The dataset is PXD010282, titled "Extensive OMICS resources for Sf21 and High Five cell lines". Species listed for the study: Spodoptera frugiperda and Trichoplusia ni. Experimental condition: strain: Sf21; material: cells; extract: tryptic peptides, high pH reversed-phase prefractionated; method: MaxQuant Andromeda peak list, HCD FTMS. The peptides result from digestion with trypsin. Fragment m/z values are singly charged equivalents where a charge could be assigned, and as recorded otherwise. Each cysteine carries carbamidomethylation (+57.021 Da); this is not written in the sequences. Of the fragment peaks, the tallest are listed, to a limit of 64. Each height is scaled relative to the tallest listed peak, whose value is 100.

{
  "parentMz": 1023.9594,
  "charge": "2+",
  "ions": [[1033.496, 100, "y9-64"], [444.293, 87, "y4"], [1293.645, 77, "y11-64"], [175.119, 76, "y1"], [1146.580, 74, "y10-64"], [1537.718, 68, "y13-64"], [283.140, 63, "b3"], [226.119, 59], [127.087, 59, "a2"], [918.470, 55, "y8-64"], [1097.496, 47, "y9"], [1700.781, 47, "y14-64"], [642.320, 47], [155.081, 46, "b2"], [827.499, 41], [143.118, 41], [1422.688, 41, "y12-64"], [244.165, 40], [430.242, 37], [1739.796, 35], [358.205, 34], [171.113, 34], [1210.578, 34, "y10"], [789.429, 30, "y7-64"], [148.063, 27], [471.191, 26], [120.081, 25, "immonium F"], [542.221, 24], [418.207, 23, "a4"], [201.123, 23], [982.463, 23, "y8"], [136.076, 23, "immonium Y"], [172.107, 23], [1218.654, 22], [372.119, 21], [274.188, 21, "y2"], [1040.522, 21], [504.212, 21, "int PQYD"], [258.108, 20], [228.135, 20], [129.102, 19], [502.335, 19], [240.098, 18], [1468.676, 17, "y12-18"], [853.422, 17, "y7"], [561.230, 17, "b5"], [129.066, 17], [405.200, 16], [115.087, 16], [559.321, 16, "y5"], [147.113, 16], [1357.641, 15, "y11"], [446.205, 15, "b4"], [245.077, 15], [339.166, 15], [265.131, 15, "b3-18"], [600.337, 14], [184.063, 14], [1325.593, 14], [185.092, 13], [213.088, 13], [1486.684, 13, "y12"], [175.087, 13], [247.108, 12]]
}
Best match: GPQYDEFIDEFM(+15.99)DAVVR, 99%
Mods: oxidation on M12
Chemical formula: C91H131N21O31S
Explained intensity: 58%
Cleavages seen: 13 of 16
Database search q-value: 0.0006
Measured neutral mass: 2045.904 Da